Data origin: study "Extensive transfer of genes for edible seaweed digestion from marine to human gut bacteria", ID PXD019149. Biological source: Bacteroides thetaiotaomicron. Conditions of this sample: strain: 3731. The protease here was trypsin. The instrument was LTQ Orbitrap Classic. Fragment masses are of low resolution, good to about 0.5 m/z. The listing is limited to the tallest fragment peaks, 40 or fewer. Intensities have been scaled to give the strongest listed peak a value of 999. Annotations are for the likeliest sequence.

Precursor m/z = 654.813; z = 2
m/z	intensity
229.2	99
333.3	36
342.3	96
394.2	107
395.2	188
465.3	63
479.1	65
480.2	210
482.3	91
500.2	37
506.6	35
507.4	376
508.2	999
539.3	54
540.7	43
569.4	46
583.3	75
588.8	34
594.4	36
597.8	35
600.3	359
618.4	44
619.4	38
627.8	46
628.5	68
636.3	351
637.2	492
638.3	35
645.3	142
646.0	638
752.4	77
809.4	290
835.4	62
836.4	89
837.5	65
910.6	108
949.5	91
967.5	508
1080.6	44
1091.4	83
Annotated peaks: 333.3: y3, 480.2: y4, 594.4: y5, 752.4: y7, 809.4: y8, 910.6: y9, 967.5: y10, 1080.6: y11, 569.4: y12++, 597.8: y13++, 229.2: b3, 342.3: b4, 500.2: b6, 1091.4: b12, 949.5: y10-H2O, 482.3: b6-H2O, 539.3: b7-H2O, 646.0: precursor-H2O++
Best hit: NGGLGTGGTNFDAK
Assignment confidence: very high
Competing matches: none close
Monoisotopic mass: 1307.6106 Da; Share of listed intensity explained: 41%; Cleavages seen: 11 of 13; Source protein: Xylose isomerase (xylA, Q8A9M2); Residues: 330-343; Taxon: Bacteroides thetaiotaomicron; Residues the ladder does not order: G8-T9, A13-K14